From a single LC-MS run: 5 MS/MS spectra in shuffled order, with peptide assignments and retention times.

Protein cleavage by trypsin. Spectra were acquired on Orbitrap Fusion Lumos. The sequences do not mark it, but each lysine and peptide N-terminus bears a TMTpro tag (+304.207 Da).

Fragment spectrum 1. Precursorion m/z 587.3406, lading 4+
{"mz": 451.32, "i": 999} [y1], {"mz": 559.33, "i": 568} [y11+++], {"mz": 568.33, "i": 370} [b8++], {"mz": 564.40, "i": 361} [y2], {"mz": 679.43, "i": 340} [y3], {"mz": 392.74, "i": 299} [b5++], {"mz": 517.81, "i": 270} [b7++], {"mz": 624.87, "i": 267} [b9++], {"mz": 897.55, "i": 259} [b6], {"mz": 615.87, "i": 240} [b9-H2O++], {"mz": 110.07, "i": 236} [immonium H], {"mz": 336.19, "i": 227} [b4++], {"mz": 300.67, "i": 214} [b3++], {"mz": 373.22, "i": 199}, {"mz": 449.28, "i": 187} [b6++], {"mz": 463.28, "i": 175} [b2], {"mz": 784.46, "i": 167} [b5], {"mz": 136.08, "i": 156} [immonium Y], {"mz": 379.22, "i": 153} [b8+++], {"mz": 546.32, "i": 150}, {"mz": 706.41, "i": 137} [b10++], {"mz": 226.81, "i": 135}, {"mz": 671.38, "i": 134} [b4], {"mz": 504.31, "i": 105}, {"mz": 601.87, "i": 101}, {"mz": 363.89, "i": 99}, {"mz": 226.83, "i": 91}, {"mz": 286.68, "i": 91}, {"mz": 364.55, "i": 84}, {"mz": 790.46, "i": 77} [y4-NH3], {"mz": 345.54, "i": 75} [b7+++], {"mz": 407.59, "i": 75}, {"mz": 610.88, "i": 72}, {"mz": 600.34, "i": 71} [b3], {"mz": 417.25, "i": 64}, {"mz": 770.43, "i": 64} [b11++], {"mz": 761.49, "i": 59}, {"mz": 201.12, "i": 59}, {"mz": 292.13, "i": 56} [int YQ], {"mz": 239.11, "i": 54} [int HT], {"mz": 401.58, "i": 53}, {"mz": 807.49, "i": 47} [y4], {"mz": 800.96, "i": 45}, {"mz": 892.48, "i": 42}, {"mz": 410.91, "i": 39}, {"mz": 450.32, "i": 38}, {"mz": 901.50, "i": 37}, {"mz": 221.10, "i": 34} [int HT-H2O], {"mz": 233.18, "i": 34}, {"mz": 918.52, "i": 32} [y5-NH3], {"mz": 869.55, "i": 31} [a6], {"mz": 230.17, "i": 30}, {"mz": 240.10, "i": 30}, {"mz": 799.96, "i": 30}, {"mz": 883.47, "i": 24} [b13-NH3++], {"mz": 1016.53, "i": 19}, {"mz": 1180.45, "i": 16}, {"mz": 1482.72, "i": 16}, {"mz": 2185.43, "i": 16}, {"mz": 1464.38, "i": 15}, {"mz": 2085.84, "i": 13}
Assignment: TGHALLHTLYQQN(+0.98)LK, confident
Eluted at 62.5 min

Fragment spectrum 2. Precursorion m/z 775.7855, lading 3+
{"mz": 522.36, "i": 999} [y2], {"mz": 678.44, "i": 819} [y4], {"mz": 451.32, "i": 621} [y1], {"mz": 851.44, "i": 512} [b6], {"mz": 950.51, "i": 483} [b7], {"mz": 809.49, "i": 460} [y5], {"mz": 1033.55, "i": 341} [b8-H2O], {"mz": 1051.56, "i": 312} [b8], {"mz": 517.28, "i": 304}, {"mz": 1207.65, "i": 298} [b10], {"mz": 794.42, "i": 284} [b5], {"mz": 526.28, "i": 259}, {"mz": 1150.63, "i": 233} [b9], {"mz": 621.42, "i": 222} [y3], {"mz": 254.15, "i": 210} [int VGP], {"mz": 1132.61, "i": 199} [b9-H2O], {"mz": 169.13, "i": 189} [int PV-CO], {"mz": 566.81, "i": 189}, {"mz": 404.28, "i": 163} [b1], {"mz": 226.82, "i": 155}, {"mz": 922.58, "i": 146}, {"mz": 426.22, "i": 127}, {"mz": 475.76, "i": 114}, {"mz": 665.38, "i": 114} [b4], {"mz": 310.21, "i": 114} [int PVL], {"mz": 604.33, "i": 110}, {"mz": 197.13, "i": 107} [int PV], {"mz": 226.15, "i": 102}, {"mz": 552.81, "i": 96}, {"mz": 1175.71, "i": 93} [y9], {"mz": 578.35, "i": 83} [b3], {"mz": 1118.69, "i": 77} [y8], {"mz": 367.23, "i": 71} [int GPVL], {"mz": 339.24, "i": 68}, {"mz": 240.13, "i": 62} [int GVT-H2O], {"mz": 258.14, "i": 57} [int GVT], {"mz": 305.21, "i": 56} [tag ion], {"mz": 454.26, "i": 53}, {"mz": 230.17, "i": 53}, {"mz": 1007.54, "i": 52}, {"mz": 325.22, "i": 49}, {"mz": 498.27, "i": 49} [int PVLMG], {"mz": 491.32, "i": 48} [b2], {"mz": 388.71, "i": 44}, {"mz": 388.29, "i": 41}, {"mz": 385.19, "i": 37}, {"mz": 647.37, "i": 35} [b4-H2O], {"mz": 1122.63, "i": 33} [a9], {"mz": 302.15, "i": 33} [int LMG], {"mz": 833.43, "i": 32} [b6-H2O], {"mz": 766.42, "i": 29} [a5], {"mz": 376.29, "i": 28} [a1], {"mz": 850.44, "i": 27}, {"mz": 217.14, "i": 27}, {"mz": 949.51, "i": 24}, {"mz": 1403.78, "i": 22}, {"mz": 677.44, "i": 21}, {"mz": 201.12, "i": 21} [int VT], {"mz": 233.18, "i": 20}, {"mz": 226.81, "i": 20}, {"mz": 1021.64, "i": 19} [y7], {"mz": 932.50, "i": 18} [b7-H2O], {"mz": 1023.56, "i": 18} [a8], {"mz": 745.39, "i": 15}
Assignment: VSSSEGVTVGPVLMGVAK, confident
Eluted at 80.8 min

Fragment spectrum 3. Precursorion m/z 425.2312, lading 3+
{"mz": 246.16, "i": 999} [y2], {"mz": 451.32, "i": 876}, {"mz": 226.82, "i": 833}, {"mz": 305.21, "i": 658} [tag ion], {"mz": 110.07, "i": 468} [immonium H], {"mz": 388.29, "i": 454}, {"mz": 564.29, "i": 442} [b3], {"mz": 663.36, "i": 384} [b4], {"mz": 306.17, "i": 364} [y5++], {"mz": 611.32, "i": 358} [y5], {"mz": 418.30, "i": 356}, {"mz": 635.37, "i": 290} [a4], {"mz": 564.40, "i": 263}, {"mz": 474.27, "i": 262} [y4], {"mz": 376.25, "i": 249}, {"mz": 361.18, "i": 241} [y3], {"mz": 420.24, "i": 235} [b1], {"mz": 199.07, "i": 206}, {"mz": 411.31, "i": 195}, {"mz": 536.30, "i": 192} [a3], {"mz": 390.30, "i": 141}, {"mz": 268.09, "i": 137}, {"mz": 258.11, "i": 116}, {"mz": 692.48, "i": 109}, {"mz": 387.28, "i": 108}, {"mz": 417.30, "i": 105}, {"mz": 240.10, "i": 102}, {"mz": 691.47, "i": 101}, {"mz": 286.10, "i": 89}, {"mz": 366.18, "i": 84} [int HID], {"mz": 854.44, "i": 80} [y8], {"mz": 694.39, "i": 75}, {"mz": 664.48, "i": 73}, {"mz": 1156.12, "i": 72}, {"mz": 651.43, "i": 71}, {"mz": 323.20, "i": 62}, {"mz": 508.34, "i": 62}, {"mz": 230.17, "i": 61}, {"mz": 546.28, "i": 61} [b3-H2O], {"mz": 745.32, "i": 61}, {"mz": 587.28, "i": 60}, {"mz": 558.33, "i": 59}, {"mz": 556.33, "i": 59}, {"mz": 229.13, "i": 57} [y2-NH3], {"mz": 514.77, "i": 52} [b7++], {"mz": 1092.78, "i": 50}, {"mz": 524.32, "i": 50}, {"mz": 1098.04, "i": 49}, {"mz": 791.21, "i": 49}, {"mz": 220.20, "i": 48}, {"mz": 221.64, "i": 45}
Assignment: N(+0.98)GSVHIDAR, confident
Eluted at 35.2 min

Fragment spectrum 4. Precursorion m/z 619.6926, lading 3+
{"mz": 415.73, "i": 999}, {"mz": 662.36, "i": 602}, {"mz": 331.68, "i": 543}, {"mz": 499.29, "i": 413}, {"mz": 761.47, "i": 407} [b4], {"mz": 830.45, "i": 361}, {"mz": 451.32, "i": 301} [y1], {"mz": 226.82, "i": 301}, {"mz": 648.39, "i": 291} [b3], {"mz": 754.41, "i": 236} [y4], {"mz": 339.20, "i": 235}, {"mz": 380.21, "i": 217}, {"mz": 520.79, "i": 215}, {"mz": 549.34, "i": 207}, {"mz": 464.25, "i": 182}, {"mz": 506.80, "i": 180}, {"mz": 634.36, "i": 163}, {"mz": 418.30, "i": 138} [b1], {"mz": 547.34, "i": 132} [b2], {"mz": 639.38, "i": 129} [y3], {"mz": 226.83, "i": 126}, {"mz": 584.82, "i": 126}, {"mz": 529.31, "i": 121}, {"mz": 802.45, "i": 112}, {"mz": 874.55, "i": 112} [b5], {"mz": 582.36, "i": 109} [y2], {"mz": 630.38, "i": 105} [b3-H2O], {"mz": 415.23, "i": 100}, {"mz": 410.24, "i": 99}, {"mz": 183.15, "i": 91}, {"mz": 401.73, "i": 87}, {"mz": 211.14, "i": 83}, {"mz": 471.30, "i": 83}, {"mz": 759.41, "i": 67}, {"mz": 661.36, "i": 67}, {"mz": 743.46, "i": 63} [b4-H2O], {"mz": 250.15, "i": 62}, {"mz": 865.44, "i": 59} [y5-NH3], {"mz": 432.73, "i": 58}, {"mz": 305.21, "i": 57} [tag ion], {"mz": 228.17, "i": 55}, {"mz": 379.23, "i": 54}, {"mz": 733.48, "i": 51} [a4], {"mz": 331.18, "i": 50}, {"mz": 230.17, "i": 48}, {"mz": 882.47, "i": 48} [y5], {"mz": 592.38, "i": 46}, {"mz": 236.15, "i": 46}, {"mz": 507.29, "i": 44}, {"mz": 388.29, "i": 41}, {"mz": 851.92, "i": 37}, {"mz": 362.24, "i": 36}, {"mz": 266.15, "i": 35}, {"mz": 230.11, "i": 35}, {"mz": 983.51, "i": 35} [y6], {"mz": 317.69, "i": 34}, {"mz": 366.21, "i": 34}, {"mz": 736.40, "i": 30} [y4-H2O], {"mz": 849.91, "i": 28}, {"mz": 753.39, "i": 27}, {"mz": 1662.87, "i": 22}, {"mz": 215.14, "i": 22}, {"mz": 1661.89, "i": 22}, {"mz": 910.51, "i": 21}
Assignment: LETLLTQN(+0.98)GMK, confident
Eluted at 82.0 min

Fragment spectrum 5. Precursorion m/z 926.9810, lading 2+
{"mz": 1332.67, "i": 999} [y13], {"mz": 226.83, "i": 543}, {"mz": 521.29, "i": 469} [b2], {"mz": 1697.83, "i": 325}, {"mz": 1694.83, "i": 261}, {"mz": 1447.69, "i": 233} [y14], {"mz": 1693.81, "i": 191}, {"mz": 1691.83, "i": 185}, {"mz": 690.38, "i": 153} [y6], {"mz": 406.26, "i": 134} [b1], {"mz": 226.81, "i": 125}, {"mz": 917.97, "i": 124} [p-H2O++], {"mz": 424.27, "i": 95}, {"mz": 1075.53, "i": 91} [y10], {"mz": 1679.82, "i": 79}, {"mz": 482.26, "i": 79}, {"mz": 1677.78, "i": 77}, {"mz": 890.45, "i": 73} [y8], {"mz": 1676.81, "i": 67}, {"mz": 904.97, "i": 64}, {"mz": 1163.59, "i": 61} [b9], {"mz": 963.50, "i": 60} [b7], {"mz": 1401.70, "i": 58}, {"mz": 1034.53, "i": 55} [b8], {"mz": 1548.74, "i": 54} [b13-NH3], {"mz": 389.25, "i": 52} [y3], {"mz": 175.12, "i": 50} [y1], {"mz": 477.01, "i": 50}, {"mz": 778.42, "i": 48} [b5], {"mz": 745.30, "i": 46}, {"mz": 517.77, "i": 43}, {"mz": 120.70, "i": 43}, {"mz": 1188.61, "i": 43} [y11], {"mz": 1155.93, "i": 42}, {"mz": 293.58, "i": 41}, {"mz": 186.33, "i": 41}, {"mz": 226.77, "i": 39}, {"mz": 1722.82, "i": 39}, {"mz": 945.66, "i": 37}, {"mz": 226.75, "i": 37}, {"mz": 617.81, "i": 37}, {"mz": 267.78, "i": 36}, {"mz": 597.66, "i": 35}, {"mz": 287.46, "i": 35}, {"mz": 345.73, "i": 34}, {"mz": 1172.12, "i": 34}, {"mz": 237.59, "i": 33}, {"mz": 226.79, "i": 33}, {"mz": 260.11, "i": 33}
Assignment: TN(+0.98)GSLNAAEATETLR, confident
Eluted at 55.9 min